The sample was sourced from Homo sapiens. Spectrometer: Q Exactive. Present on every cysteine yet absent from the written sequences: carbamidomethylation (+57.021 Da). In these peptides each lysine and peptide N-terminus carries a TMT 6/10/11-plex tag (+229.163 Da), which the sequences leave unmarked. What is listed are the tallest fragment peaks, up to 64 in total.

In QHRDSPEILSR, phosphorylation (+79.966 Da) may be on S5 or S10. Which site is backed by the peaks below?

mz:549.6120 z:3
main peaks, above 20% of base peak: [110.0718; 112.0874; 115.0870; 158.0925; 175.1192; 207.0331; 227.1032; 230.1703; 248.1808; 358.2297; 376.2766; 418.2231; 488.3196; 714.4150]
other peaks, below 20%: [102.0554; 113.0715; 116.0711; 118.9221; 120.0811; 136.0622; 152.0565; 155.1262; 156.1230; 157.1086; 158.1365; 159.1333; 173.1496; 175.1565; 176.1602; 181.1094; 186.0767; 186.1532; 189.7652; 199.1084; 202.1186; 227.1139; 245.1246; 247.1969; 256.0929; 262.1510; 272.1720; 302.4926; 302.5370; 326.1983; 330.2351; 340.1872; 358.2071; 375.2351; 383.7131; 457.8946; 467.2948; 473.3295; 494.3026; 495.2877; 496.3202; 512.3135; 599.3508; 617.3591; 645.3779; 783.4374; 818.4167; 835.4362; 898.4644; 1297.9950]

So it is S5: QHRDS[Phospho]PEILSR. The assignment to S5 agrees with y3 at 375.2351, y4 at 488.3196 and y6 at 714.4150, while the assignment to S10 does not.

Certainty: 99%
Interpreted peaks:
* 102.0554 = immonium E
* 110.0718 = immonium H
* 112.0874 = immonium R-NH3
* 157.1086 = y1-H2O
* 158.0925 = y1-NH3
* 175.1192 = y1
* 199.1084 = internal PE-CO
* 227.1032 = internal PE
* 230.1703 = whole tag
* 245.1246 = y2-NH3
* 262.1510 = y2
* 326.1983 = b3^2
* 330.2351 = a1
* 340.1872 = internal PEI
* 358.2071 = y3-NH3
* 358.2297 = b1
* 375.2351 = y3
* 383.7131 = b4^2
* 418.2231 = b5-H3PO4^2
* 467.2948 = a2
* 488.3196 = y4
* 495.2877 = b2
* 599.3508 = y5-H2O
* 617.3591 = y5
* 714.4150 = y6
* 783.4374 = y7-H3PO4
* 835.4362 = b5-H3PO4
* 898.4644 = y8-H3PO4